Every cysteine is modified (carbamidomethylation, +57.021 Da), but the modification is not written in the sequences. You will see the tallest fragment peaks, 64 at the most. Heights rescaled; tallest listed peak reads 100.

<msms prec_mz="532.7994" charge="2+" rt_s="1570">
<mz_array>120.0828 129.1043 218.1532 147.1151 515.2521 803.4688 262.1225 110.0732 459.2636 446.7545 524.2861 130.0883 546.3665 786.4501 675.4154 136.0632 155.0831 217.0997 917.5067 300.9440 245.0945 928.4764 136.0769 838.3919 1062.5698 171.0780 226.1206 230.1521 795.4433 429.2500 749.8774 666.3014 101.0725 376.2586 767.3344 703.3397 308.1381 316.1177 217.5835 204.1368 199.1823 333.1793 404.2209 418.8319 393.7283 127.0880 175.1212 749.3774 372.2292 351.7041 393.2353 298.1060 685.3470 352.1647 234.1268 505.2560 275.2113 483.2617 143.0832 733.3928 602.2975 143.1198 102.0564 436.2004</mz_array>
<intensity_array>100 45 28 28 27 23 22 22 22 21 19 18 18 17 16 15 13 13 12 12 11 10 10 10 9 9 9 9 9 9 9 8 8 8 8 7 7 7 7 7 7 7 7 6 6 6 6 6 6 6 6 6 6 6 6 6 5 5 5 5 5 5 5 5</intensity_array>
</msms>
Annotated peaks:
101.0725,Imm-Q
102.0564,Imm-E
120.0828,Imm-F
129.1043,y1-H2O
130.0883,y1-NH3
147.1151,y1
230.1521,int. TK
234.1268,a2
245.0945,b2-NH3
262.1225,b2
275.2113,y2
376.2586,y3
393.2353,y7-H2O++
393.7283,y7-NH3++
459.2636,y8++
524.2861,p-NH3++
546.3665,y5
675.4154,y6
786.4501,y7-NH3
803.4688,y7
917.5067,y8
Likeliest peptide: FNQEGLTKK
Estimated probability: 0.99
PTMs: none | Calculated monoisotopic mass: 1063.5662 Da | Precursor error: +16.9 ppm | Explained intensity: 51% | Bond coverage: 7 of 8 | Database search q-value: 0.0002 | Order not shown by the fragments: G5-L6

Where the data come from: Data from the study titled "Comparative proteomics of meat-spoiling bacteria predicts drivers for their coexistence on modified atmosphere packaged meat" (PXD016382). Sample details: material: bacterial cells; medium: meat simulation medium; time: exponential growth phase. Proteolysis was carried out with trypsin. The measurements used Q Exactive HF-X as the mass spectrometer and HCD for fragmentation.